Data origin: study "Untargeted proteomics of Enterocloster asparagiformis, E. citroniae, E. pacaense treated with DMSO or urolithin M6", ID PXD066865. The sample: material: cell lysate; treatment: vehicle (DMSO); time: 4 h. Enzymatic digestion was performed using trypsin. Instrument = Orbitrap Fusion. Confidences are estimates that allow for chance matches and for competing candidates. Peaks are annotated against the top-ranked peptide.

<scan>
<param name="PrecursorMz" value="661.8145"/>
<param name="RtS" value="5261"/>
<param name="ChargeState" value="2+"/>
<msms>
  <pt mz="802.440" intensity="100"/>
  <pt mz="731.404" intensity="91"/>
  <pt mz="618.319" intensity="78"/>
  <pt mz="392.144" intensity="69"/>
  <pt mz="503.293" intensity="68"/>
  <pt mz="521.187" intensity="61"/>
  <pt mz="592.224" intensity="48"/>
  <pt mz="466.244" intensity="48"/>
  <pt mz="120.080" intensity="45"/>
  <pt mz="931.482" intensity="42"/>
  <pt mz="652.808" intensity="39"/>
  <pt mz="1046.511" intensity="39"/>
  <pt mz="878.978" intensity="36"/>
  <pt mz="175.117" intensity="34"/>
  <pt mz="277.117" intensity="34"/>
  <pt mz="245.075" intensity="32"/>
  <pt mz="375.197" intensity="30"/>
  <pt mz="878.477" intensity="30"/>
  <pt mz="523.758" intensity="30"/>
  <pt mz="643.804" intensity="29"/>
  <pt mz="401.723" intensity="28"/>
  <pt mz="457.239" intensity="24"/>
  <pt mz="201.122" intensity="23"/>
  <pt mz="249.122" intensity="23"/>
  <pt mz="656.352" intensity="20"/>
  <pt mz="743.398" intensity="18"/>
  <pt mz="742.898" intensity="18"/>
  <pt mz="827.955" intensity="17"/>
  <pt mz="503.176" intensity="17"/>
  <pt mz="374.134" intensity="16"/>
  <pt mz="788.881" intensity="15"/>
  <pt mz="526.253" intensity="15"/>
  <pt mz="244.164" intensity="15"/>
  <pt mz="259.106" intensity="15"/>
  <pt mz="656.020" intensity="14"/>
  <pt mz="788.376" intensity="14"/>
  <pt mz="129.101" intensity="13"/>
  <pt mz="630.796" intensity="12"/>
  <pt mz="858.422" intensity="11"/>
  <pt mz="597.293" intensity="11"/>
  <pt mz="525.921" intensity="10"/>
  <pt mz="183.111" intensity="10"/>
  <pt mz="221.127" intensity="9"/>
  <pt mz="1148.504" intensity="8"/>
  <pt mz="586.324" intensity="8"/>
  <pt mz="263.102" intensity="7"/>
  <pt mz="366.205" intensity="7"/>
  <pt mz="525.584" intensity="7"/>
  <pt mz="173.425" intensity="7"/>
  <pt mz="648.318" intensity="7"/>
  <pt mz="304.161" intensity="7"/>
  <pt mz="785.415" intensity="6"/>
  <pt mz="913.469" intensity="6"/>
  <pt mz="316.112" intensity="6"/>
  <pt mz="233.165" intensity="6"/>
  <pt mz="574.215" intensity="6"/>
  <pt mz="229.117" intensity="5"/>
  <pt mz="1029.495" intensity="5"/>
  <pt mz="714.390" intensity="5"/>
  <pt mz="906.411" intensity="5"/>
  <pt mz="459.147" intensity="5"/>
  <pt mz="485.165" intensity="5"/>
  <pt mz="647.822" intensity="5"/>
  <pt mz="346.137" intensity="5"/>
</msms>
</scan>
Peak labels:
120.080 → Imm-F
175.117 → y1
201.122 → LD-CO internal
229.117 → LD internal
245.075 → DE internal
249.122 → a2
259.106 → b2-H2O
263.102 → FD internal
277.117 → b2
304.161 → y2
316.112 → DEA internal
366.205 → y6++
374.134 → b3-H2O
375.197 → y3
392.144 → b3
401.723 → y7++
457.239 → y8-H2O++
466.244 → y8++
503.176 → b4-H2O
503.293 → y4
521.187 → b4
523.758 → y9++
574.215 → b5-H2O
592.224 → b5
597.293 → y10++
618.319 → y5
652.808 → precursor-H2O++
731.404 → y6
785.415 → y7-NH3
802.440 → y7
913.469 → y8-H2O
931.482 → y8
1046.511 → y9
1148.504 → b10
Best candidate: (fo)-TFDEALDKAER
Est. probability: 85%
Molecular formula: C56H87N15O22
Calculated mass: 1321.6150 Da
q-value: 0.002
Observed mass: 1321.614 Da